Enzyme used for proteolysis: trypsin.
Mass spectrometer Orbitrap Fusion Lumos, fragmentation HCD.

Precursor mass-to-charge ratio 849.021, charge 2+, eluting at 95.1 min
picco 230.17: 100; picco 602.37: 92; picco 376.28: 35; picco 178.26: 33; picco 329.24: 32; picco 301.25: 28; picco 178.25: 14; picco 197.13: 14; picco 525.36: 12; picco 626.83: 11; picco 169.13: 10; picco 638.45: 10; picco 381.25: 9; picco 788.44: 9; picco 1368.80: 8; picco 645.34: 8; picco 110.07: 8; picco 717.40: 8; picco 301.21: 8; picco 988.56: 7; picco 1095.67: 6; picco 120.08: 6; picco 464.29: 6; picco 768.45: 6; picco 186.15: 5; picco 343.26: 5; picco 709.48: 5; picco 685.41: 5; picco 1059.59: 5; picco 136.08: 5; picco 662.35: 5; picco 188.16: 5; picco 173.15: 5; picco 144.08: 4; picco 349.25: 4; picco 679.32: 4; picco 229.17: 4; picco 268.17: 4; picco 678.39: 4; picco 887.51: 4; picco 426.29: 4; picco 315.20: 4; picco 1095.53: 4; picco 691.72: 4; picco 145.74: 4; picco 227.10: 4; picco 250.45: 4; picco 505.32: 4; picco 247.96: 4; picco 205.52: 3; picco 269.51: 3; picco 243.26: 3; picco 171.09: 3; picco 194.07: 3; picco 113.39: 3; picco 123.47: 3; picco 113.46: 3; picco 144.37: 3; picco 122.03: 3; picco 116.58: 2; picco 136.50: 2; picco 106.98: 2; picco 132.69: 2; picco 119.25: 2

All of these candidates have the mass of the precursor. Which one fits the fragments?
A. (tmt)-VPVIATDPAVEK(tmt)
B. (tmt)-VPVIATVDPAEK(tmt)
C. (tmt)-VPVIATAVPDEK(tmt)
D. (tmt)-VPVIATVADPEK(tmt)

Candidate D, (tmt)-VPVIATVADPEK(tmt). b and y ions matched to peaks: 11 for A, 12 for B, 12 for C and 15 for D.

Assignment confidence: high
Fragment annotation: y1 at 376.28; y2 at 505.32; y3 at 602.37; y4 at 717.40; y5 at 788.44; y6 at 887.51; y7 at 988.56; y8 at 1059.59; y11 at 1368.80; b1 at 329.24; b2 at 426.29; b3 at 525.36; b4 at 638.45; b5 at 709.48; b9 at 1095.67; a1 at 301.25; internal-PV-CO at 169.13; internal-PV at 197.13; internal-PE at 227.10; internal-PVIA at 381.25; whole tag at 230.17